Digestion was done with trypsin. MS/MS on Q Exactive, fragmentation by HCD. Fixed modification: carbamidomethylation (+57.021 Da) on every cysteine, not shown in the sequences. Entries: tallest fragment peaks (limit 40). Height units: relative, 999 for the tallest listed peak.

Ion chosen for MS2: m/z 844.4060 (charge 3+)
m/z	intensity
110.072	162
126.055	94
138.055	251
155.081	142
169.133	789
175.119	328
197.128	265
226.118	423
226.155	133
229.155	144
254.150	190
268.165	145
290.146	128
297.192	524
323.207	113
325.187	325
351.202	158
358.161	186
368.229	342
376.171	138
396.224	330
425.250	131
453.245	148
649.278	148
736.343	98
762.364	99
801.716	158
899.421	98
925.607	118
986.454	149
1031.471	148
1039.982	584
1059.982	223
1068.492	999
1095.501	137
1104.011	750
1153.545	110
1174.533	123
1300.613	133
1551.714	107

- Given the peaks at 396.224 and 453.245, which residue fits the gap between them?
  They sit 57.021 apart, and that matches glycine (G) (residue mass 57.021).

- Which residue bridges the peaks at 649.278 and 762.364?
  It works out to 113.086, which fits leucine or isoleucine (L/I) (residue mass 113.084).

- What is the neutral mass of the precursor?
  Subtract 1.00728 from the m/z and multiply the result by 3: 2530.196 Da.

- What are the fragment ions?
  110.07	Imm-H
155.08	int GP
169.13	int PV-CO
175.12	y1
197.13	int PV
226.12	b3
254.15	int GPV
268.17	int PVA
290.15	y2
297.19	a4
325.19	b4
368.23	a5
396.22	b5
425.25	a6
453.25	b6
649.28	y5
762.36	y6
801.72	y22^3+
899.42	y7
986.45	y8
1031.47	y18-NH3^2+
1039.98	y18^2+
1059.98	y19-NH3^2+
1068.49	y19^2+
1095.50	y20-NH3^2+
1104.01	y20^2+
1153.55	y21^2+
1300.61	y11
1551.71	y13

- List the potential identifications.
  AGPVAGPMAEVNHNSLSHLTEEDR, 0.99